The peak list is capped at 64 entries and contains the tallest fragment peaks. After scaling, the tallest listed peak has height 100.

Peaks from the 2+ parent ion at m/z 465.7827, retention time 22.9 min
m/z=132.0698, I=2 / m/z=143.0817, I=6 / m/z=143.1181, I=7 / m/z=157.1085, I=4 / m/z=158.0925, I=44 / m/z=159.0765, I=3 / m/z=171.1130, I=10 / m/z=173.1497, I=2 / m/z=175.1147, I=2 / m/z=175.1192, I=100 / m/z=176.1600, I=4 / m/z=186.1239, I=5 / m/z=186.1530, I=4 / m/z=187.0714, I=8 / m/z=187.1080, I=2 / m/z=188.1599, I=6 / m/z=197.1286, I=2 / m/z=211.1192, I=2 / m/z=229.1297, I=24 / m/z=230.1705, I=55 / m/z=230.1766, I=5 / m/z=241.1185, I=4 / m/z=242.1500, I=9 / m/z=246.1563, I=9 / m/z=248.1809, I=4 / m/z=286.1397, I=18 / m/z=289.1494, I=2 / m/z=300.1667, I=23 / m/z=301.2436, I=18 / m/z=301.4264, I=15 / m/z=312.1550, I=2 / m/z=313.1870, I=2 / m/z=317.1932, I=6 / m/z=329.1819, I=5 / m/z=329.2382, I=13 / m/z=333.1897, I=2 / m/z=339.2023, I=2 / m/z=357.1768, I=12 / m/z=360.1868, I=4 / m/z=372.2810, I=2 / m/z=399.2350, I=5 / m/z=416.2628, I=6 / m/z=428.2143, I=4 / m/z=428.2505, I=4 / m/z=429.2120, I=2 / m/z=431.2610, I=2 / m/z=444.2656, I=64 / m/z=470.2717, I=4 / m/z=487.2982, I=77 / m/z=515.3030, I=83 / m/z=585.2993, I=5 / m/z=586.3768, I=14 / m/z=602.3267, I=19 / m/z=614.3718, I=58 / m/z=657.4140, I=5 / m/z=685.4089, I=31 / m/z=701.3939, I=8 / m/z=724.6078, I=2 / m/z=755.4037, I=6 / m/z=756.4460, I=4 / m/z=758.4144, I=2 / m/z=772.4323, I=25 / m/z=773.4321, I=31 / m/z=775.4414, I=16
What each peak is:
* 175.12 = y1+
* 246.16 = y2+
* 317.19 = y3+
* 416.26 = y4+
* 487.30 = y5+
* 602.33 = y6+
* 329.24 = b1+
* 444.27 = b2+
* 515.30 = b3+
* 614.37 = b4+
* 685.41 = b5+
* 756.45 = b6+
* 157.11 = y1-H2O+
* 158.09 = y1-NH3+
* 229.13 = y2-NH3+
* 300.17 = y3-NH3+
* 399.24 = y4-NH3+
* 470.27 = y5-NH3+
* 585.30 = y6-NH3+
* 301.24 = a1+
* 586.38 = a4+
* 657.41 = a5+
* 143.08 = internal-AA
* 143.12 = internal-AV-CO
* 159.08 = internal-DA-CO
* 171.11 = internal-AV
* 187.07 = internal-DA
* 242.15 = internal-AVA
* 286.14 = internal-DAV
* 313.19 = internal-AVAA
* 357.18 = internal-DAVA
* 230.17 = tag ion
Proposed peptides:
1. (tmt)-VDAVAAR | 0.99
Matched intensity: 81% | Backbone bonds with an ion: 6 of 6 | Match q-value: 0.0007 | Observed mass: 929.551 Da

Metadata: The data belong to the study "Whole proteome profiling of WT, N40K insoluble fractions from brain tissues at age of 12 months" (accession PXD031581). Source species: Mus musculus. Sample details: run type: fraction series; material: hippocampus; time: 12 months of age; extract: RIPA-insoluble fraction (8 M urea, 2% SDS); tmt mix: wild type and N40K transgenic; fraction: 35. Digestion was done with trypsin. Acquisition: HCD on Q Exactive HF.